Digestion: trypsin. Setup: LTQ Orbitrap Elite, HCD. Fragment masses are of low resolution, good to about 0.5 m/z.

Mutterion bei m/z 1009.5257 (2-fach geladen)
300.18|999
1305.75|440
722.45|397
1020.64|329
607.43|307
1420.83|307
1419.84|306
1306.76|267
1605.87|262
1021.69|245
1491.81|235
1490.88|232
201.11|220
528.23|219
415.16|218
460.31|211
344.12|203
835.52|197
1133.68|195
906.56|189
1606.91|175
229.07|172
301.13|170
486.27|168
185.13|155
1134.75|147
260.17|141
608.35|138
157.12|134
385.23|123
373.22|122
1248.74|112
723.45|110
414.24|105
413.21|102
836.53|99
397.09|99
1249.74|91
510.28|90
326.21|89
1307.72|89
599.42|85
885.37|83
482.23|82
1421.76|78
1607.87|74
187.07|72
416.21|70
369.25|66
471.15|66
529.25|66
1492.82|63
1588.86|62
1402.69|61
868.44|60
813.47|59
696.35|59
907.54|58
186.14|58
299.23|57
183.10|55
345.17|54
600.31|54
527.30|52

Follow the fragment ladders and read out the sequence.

A neutral mass of 2017.037 Da follows from the precursor at m/z 1009.5257 with charge 2+.

y series (read from the C-terminus; start 19.018, water plus a proton):
y2 260.17: +241.15 = a gap consistent with K/Q + L/I
y3 373.22: +113.05 = L/I
y4 460.31: +87.09 = S
y5 607.43: +147.12 = F
y6 722.45: +115.02 = D
y7 835.52: +113.07 = L/I
y8 906.56: +71.04 = A
y9 1020.64: +114.08 = N
y10 1133.68: +113.04 = L/I
y11 1248.74: +115.06 = D
y12 1305.75: +57.01 = G
y13 1419.84: +114.09 = N
y14 1490.88: +71.04 = A
y15 1605.87: +114.99 = D
Between the last y ion and the whole peptide (MH+): 412.17 = a gap, not read here

b series, read from the N-terminus, beginning at a proton (1.007):
b2 185.13: +184.12 = a gap consistent with A + L/I, or P + S
b3 300.18: +115.05 = D
b4 413.21: +113.03 = L/I
b5 528.23: +115.02 = D
b6 599.42: +71.19 = A
b 885.37: +285.95 = a gap, not read here

Sequence with mass gaps: (184.12 Da)DLDANGDLNALDFSL(241.15 Da). Mass does not tell L from I, so L stands for either.

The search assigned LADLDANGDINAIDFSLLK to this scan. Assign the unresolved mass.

LA accounts for the 184.12 gap (calc. 184.121).
LK accounts for the 241.15 gap (calc. 241.179).
Calculated mass 2017.037 Da; observed 2017.037 Da.

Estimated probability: 99%
Peak labels: 157.12 a2; 185.13 b2; 260.17 y2; 300.18 b3; 373.22 y3; 385.23 a4; 413.21 b4; 460.31 y4; 510.28 b5-H2O; 528.23 b5; 529.25 b5 isotope; 599.42 b6; 607.43 y5; 608.35 y5 isotope; 696.35 b7-NH3; 722.45 y6; 723.45 y6 isotope; 835.52 y7; 836.53 y7 isotope; 868.44 b9-NH3; 885.37 b9; 906.56 y8; 907.54 y8 isotope; 1020.64 y9; 1021.69 y9 isotope; 1133.68 y10; 1134.75 y10 isotope; 1248.74 y11; 1249.74 y11 isotope; 1305.75 y12; 1306.76 y12 isotope; 1402.69 y13-NH3; 1419.84 y13; 1420.83 y13 isotope; 1490.88 y14; 1491.81 y14 isotope; 1588.86 y15-NH3; 1605.87 y15; 1606.91 y15 isotope